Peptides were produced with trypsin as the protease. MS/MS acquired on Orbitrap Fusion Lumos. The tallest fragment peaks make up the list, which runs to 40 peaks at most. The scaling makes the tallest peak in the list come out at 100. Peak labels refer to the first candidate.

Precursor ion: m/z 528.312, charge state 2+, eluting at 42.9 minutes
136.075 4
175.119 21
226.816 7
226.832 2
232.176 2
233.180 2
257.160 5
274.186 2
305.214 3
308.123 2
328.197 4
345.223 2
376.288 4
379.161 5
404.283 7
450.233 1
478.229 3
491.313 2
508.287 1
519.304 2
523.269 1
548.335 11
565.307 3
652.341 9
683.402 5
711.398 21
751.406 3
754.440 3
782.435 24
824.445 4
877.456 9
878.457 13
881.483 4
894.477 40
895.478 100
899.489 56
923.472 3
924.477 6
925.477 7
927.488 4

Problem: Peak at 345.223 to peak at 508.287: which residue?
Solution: Spacing 163.064 -> tyrosine (Y), residue mass 163.063.

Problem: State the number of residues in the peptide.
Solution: 7 residues.

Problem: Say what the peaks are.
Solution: 136.075 immonium Y | 175.119 y1 | 257.160 y2-NH3 | 274.186 y2 | 305.214 tag ion | 308.123 internal SGY | 328.197 y3-NH3 | 345.223 y3 | 376.288 a1 | 379.161 internal SGYA | 404.283 b1 | 491.313 b2 | 508.287 y4 | 519.304 prec-H2O²⁺ | 548.335 b3 | 565.307 y5 | 652.341 y6 | 683.402 a4 | 711.398 b4 | 754.440 a5 | 782.435 b5

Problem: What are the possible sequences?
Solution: (tmtpro)-VSGYAVR [very high]